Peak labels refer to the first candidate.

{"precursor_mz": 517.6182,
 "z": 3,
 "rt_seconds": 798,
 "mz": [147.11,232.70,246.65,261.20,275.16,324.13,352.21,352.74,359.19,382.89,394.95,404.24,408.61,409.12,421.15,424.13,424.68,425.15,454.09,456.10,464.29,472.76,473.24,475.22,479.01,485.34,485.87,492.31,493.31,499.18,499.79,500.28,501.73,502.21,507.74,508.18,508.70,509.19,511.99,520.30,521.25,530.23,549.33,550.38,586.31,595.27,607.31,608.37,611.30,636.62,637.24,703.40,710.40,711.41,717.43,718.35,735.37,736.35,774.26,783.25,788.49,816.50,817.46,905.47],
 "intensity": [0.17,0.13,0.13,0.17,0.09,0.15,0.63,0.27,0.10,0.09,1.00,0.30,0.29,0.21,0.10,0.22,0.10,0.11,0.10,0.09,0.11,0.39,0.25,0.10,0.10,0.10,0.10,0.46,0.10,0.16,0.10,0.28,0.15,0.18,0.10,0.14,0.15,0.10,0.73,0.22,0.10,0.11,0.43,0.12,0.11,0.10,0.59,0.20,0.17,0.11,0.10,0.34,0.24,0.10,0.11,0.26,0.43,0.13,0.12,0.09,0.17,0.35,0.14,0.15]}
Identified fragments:
y1	147.11
y2	261.20
y5	520.30
y6	607.31
y7	735.37
y8^2+	424.68
y9	905.47
y10^2+	501.73
y11^2+	530.23
b4	492.31
b4^2+	246.65
b5	549.33
b5^2+	275.16
b7	703.40
b7^2+	352.21
b8	816.50
b9^2+	472.76
b12^2+	595.27
parent-H2O^3+	511.99
b4 iso1	493.31
y5 iso1	521.25
b5 iso1	550.38
y6 iso1	608.37
y7 iso1	736.35
b8 iso1	817.46
Match: VRVHGPGIQSGTTNK
ID confidence: 99%
Runners-up: none close
Chemical formula: C65H111N23O21 | Protein match: Filamin-A (FLNA, P21333) | Location: 1358-1372 | Organism: Homo sapiens | Residues the ladder does not order: V1-H4, G11-T12

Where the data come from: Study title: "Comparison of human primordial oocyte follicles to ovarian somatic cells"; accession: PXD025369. organism=Homo sapiens. The study asks how long-lived oocytes keep mitochondrial activity while avoiding reactive oxygen species, and whether early oocytes lack mitochondrial complex I. In this human dataset, primordial follicles and ovarian somatic cells from ovarian surgery tissue (pooled from two individuals) were compared by label-free proteomics. Guanidine hydrochloride lysis, LysC/trypsin digestion, C18 desalting; label-free DDA on EASY-nLC 1200 with 50-cm C18 column coupled to Orbitrap Eclipse, HCD fragmentation with ion trap detection. Digestion protease: trypsin. Spectra were acquired by HCD fragmentation; the instrument was Orbitrap Eclipse. Fragment m/z values are accurate only to about 0.5.